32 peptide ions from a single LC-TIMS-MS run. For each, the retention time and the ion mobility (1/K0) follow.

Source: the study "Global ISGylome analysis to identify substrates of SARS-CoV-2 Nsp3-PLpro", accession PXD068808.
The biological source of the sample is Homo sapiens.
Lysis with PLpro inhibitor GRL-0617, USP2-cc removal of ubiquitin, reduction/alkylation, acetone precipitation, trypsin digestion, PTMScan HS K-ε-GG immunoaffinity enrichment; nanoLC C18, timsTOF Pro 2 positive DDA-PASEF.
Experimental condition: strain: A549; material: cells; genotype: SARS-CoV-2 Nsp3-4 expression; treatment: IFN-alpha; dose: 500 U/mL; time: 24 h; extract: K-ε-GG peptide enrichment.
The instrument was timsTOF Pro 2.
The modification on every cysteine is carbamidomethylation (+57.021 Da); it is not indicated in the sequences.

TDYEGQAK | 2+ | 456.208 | 15.4 min | 0.755
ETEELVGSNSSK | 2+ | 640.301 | 20.0 min | 0.880
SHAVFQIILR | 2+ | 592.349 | 37.2 min | 0.882
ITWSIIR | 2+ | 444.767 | 38.6 min | 0.775
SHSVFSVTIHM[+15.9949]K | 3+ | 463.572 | 25.9 min | 0.762
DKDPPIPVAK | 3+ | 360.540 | 23.7 min | 0.713
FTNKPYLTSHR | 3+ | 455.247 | 19.9 min | 0.752
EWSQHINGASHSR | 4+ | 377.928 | 18.4 min | 0.714
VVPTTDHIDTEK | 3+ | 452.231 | 20.9 min | 0.741
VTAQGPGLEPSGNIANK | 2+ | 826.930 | 26.5 min | 1.006
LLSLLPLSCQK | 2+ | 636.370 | 42.7 min | 0.899
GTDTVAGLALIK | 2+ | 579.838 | 38.1 min | 0.910
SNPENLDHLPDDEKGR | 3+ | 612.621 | 23.3 min | 0.810
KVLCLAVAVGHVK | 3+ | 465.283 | 29.9 min | 0.785
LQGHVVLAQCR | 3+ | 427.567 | 22.5 min | 0.716
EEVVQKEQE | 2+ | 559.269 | 16.2 min | 0.829
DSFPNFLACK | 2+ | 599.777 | 40.1 min | 0.861
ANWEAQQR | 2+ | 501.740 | 19.5 min | 0.786
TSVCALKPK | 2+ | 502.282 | 19.4 min | 0.839
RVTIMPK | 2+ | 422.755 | 20.9 min | 0.756
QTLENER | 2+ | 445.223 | 16.0 min | 0.763
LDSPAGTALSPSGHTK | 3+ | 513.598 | 24.1 min | 0.815
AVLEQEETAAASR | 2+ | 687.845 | 24.0 min | 0.927
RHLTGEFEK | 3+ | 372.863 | 17.3 min | 0.733
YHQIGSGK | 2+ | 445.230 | 14.2 min | 0.767
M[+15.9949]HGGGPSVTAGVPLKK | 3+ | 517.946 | 22.4 min | 0.842
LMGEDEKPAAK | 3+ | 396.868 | 18.1 min | 0.738
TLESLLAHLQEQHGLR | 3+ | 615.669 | 41.1 min | 0.859
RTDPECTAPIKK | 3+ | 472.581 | 16.4 min | 0.765
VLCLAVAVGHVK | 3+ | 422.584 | 34.2 min | 0.770
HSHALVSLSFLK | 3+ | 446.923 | 35.3 min | 0.815
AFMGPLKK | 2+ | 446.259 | 24.6 min | 0.789